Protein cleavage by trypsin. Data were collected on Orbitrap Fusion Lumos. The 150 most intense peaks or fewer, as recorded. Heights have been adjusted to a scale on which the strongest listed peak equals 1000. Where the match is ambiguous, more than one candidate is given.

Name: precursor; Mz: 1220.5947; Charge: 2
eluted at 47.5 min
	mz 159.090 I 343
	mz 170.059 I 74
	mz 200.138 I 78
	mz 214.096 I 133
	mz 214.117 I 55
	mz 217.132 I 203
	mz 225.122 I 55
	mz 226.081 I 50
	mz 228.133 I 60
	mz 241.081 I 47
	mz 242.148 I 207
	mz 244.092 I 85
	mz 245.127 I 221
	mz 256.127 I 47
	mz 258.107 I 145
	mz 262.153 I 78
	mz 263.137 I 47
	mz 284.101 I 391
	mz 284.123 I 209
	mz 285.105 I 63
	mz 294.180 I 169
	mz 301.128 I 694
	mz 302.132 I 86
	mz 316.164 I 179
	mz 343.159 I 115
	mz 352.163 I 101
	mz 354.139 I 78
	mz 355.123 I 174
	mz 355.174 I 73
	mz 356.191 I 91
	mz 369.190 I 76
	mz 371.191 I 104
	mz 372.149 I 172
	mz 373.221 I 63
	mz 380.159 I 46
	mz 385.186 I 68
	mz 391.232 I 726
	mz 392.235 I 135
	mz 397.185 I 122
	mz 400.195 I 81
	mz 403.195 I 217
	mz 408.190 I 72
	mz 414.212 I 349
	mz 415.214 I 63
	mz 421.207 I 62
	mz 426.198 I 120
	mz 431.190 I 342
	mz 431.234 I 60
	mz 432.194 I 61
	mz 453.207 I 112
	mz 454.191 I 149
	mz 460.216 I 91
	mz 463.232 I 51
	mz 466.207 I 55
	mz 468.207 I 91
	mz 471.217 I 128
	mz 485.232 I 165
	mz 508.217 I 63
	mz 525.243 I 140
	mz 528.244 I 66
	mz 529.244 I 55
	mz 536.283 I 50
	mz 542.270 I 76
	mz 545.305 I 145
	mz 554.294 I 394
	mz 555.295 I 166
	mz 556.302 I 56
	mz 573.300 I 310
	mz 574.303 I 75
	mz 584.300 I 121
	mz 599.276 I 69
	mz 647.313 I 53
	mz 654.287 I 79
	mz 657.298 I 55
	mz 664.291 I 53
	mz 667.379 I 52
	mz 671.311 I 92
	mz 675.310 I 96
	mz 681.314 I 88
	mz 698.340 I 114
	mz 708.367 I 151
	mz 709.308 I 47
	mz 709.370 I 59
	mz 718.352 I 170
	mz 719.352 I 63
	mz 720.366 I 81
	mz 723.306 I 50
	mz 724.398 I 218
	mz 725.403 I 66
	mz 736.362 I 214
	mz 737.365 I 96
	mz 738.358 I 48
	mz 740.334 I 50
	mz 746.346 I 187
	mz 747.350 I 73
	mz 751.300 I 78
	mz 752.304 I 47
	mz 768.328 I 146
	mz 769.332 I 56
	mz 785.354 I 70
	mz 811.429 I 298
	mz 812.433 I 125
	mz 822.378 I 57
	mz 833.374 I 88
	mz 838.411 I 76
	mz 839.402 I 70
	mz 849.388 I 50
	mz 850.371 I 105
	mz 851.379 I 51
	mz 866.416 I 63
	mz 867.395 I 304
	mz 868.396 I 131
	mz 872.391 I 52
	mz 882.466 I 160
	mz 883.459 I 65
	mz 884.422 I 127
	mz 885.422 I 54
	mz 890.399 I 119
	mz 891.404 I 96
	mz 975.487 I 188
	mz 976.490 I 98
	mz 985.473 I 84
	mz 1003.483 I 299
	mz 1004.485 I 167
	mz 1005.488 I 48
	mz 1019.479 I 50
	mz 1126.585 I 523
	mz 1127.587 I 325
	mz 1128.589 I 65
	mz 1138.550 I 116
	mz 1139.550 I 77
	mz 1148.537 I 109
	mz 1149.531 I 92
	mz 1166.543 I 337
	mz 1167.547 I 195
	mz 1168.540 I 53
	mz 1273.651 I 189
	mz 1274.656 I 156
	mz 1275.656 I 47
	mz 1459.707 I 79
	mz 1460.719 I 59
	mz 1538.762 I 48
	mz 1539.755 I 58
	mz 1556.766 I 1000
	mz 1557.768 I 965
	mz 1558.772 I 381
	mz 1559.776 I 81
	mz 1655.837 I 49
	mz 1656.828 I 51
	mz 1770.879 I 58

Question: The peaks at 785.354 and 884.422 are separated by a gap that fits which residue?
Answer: Taking the difference yields 99.068, in agreement with valine (V), residue mass 99.068.

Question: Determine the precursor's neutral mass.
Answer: Computed: 2439.175 Da. Method: (m/z − 1.00728) × 2.

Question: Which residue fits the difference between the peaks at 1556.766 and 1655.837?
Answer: Delta = 99.071; match: valine (V) (residue mass 99.068).

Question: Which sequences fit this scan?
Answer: WNLQENVPGEFPFASGLYPFK (prob. 0.99)

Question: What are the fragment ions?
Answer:
m/z 1556.766: y14
m/z 1557.768: y14 iso1
m/z 391.232: y3
m/z 301.128: b2
m/z 1126.585: y10
m/z 554.294: y4
m/z 284.101: b2-NH3
m/z 1558.772: y14 iso2
m/z 414.212: b3
m/z 159.090: imm(W)
m/z 431.190: internal PGEF
m/z 1127.587: y10 iso1
m/z 573.300: internal PFASGL
m/z 867.395: b7-NH3
m/z 811.429: y7
m/z 245.127: internal FP
m/z 724.398: y6
m/z 403.195: internal PFAS
m/z 284.123: internal PGE
m/z 242.148: internal LQ
m/z 217.132: internal FP-CO
m/z 1273.651: y11
m/z 316.164: internal PFA
m/z 372.149: internal QEN
m/z 294.180: y2
m/z 555.295: y4 iso1
m/z 485.232: internal NLQE
m/z 882.466: y8
m/z 1274.656: y11 iso1
m/z 768.328: b6-NH3
m/z 258.107: internal QE
m/z 525.243: b4-NH3
m/z 392.235: y3 iso1
m/z 868.396: b7-NH3 iso1
m/z 471.217: internal QENV
m/z 884.422: b7
m/z 812.433: y7 iso1
m/z 397.185: b3-NH3
m/z 343.159: internal ENV
m/z 371.191: internal LQE
m/z 675.310: internal PGEFPF
m/z 671.311: b5
m/z 356.191: internal NLQ
m/z 460.216: internal PFASG
m/z 302.132: b2 iso1
m/z 244.092: internal EN
m/z 1559.776: y14 iso3
m/z 1459.707: y13
m/z 654.287: b5-NH3
m/z 354.139: internal QEN-H2O
m/z 200.138: internal NL-CO
m/z 542.270: b4
m/z 574.303: internal PFASGL iso1
m/z 408.190: internal YPF
m/z 785.354: b6
m/z 528.244: internal PGEFP
m/z 725.403: y6 iso1
m/z 1128.589: y10 iso2
m/z 415.214: b3 iso1
m/z 373.221: y3-H2O
m/z 285.105: b2-NH3 iso1
m/z 866.416: b7-H2O
m/z 421.207: internal SGLY
m/z 432.194: internal PGEF iso1
m/z 228.133: internal NL
m/z 1460.719: y13 iso1
m/z 1539.755: y14-NH3
m/z 769.332: b6-NH3 iso1
m/z 556.302: y4 iso2
m/z 214.117: internal NV
m/z 885.422: b7 iso1
m/z 667.379: y5
m/z 463.232: internal FPFA
m/z 1656.828: y15 iso1
m/z 226.081: internal EN-H2O
m/z 536.283: y4-H2O
m/z 1655.837: y15
m/z 1538.762: y14-H2O
m/z 1275.656: y11 iso2